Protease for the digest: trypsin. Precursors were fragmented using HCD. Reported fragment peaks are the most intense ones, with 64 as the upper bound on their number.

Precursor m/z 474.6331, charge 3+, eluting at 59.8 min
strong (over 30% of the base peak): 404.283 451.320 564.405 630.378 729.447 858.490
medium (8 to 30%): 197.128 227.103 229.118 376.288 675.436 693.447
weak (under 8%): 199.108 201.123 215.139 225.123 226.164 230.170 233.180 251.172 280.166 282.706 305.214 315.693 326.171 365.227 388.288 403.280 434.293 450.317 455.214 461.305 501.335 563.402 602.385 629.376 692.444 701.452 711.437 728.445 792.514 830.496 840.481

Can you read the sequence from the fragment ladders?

With a charge of 3+, the precursor at m/z 474.6331 amounts to 1420.877 Da as a neutral molecule.

y ladder (C-terminus first), start = water + proton (19.018):
y1 451.320: +432.302 = K(+304.21)
y2 564.405: +113.085 = L/I
y3 693.447: +129.042 = E
y4 792.514: +99.067 = V
MH+ - last y ion: 629.37 = residues not identified by this step

b ions in order from the N-terminus, measured from a proton (1.007):
b1 404.283: +403.276 = V with the terminal +304.21
b2 501.335: +97.052 = P
b3 630.378: +129.043 = E
b4 729.447: +99.069 = V
b5 858.490: +129.043 = E
Last b ion to whole peptide (MH+, less water): 545.38 = a gap that could be K(+304.21) + L/I

Peptide match (tmtpro)-VPEVELK(tmtpro); calc. mass 1420.879 Da. The masses do not tell L from I, so that choice is not read from the ladders.

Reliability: confident
Annotated peaks: b3 at 630.378 | y1 at 451.320 | b1 at 404.283 | y2 at 564.405 | b4 at 729.447 | b5 at 858.490 | y3 at 693.447 | y3-H2O at 675.436 | a1 at 376.288 | int(PE) at 227.103 | int(EV) at 229.118 | tag ion at 305.214 | a3 at 602.385 | y2 2+ at 282.706 | int(EV-CO) at 201.123 | a4 at 701.452 | y4 at 792.514 | y1 2+ at 226.164 | int(PEVE) at 455.214 | int(PE-CO) at 199.108 | int(PEV) at 326.171 | b4-H2O at 711.437 | a5 at 830.496 | y1-NH3 at 434.293 | b5-H2O at 840.481 | b2 at 501.335